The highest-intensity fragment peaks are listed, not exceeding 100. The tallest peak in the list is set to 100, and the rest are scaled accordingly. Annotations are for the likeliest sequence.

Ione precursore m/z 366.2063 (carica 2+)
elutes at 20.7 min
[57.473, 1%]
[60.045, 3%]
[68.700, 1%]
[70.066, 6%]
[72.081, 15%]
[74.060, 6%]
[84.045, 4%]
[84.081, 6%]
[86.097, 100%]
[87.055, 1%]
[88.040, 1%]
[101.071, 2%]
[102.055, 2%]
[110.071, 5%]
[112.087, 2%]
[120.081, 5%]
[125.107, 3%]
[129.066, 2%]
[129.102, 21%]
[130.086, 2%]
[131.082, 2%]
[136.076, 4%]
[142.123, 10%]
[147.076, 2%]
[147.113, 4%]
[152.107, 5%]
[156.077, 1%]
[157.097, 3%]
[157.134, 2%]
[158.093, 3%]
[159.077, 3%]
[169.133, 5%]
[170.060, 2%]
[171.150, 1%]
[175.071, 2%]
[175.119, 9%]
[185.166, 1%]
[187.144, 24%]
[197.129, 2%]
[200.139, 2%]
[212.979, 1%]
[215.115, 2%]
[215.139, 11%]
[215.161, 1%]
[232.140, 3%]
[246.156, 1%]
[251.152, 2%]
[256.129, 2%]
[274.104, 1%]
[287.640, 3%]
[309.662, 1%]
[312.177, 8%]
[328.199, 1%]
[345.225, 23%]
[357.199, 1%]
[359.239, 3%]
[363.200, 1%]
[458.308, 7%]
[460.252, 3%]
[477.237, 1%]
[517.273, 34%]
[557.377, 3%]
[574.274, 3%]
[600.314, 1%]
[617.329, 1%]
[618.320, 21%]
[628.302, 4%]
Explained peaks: 175.119 = y1 +R | 232.140 = y2 +G | 345.225 = y3 +L | 460.252 = y4 +D | 517.273 = y5 +G | 618.320 = y6 +T | 309.662 = y6++ | 215.139 = b2 +LT | 158.093 = y1-NH3 | 215.115 = y2-NH3 | 328.199 = y3-NH3 | 600.314 = y6-H2O | 197.129 = b2-H2O | 187.144 = a2 | 357.199 = precursor-H2O++ | 131.082 = internal-TG-CO | 159.077 = internal-TG | 274.104 = internal-TGD | 74.060 = imm(T) | 86.097 = imm(L/I) | 88.040 = imm(D) | 112.087 = imm(R-NH3)
Shortlist:
1. LTGDLGR | 0.99
PTMs: none
Chemical formula: C30H54N10O11
Share of listed intensity explained: 61%
Backbone bonds with an ion: 6 of 6
Protein: Ribosome binding protein 1 (RRBP1, F1MDC1)
Neutral mass: 730.398 Da
Stretches of unproven order: none

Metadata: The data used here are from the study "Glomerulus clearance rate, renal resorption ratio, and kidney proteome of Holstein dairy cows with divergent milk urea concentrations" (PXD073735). The sample was sourced from Bos taurus. The protease here was trypsin. The experiment used Q Exactive HF as its mass spectrometer.